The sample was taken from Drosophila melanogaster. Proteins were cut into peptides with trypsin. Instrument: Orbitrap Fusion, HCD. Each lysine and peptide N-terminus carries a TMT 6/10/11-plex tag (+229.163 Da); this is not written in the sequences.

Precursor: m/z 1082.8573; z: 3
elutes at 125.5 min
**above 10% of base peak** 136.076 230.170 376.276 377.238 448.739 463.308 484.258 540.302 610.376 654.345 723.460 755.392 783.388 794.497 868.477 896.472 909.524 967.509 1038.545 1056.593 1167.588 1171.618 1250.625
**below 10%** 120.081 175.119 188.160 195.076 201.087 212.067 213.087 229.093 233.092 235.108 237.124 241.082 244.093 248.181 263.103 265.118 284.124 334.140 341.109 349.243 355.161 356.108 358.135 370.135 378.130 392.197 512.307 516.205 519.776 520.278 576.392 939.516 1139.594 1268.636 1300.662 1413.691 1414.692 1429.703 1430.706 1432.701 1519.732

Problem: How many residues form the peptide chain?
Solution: Residues: 24.

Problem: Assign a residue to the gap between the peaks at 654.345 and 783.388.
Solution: Difference 129.043, in line with glutamate (E) (residue mass 129.043).

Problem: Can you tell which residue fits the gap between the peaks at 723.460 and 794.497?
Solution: The gap comes to 71.037. The residue that fits is alanine (A), residue mass 71.037.

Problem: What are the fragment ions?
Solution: 376.276 = y_1+ +K, 463.308 = y_2+ +S, 610.376 = y_3+ +F, 723.460 = y_4+ +L, 794.497 = y_5+ +A, 909.524 = y_6+ +D, 1056.593 = y_7+ +F, 1171.618 = y_8+ +D, 1300.662 = y_9+ +E, 1429.703 = y_10+ +E, 377.238 = b_1+ +F, 540.302 = b_2+ +Y, 654.345 = b_3+ +N, 783.388 = b_4+ +E, 896.472 = b_5+ +I, 967.509 = b_6+ +A, 1038.545 = b_7+ +A, 1167.588 = b_8+ +E, 1268.636 = b_9+ +T, 1250.625 = b_9-H2O+, 1413.691 = b_10-H2O+, 349.243 = a_1+, 512.307 = a_2+, 755.392 = a_4+, 868.477 = a_5+, 939.516 = a_6+, 1139.594 = a_8+, 201.087 = int(AE), 229.093 = int(NN), 235.108 = int(FS), 237.124 = int(TY-CO), 244.093 = int(NE), 263.103 = int(DF), 265.118 = int(TY), 334.140 = int(FDA), 358.135 = int(NNE), 378.130 = int(DFD), 120.081 = imm. F, 136.076 = imm. Y, 230.170 = cleaved tag, 1414.692 = b_10-H2O+ iso1, 1430.706 = y_10+ iso1

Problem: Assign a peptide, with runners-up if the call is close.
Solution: FYNEIAAETYSANNEEDFDALFSK [firm, 99%]